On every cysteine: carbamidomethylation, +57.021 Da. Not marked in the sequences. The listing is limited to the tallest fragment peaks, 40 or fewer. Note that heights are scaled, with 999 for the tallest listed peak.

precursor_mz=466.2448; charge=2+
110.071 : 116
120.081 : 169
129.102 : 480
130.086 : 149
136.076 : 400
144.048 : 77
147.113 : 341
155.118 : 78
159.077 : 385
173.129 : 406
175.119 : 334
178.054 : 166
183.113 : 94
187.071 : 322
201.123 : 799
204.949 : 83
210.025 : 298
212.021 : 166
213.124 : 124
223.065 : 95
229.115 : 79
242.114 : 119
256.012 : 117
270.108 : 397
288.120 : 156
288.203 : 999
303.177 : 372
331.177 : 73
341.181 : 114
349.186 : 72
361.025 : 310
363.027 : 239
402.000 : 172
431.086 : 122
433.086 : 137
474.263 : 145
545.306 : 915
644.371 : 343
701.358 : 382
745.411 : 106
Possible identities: {"DATVAADLR": "99%"}
PTMs: none
Formula: C38H66N12O15
Mass error: -2.2 ppm
Matched intensity: 39%
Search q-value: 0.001
Fragment assignments: 175.12 -> y(1), 288.20 -> y(2), 474.26 -> y(4), 545.31 -> y(5), 644.37 -> y(6), 745.41 -> y(7), 187.07 -> b(2), 288.12 -> b(3), 270.11 -> b(3)-18, 159.08 -> a(2)

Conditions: The protease here was trypsin. Acquisition was done on Orbitrap Fusion. Fragment m/z values are singly charged equivalents where a charge could be assigned, and as recorded otherwise.